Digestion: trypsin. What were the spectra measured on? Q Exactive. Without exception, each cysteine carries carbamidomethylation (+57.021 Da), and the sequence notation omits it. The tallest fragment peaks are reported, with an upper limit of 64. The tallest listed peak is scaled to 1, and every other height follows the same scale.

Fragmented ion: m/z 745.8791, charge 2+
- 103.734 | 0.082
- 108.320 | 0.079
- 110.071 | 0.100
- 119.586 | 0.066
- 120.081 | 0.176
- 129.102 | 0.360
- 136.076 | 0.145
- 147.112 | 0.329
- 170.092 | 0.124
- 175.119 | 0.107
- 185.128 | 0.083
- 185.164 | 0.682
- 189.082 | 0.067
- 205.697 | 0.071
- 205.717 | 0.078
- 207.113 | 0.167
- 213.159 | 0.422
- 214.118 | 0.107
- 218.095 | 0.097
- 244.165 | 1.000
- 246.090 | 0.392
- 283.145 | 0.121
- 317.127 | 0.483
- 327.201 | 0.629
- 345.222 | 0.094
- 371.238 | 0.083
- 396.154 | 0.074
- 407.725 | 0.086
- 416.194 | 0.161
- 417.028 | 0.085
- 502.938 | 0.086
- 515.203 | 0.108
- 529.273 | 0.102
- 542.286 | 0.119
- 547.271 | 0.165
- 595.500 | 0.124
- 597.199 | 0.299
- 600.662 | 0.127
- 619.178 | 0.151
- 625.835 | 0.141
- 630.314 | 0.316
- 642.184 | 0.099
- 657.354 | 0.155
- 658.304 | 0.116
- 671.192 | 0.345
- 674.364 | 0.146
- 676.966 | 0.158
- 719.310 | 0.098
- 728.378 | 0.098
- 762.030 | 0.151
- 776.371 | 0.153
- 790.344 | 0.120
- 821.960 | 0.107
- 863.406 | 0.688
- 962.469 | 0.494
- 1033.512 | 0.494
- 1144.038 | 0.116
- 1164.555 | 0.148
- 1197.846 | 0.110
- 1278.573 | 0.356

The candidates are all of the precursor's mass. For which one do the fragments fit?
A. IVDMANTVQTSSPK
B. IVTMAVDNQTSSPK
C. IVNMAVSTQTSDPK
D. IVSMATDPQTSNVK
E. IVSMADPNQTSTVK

C - IVNMAVSTQTSDPK.

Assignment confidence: very high
Annotated peaks:
147.112 y1
244.165 y2
547.271 y5
776.371 y7
863.406 y8
962.469 y9
1033.512 y10
1164.555 y11
213.159 b2
327.201 b3
529.273 b5
129.102 y1-18
658.304 y6-17
185.164 a2
214.118 int VN
218.095 int NM-28
246.090 int NM
317.127 int NMA
416.194 int VNMA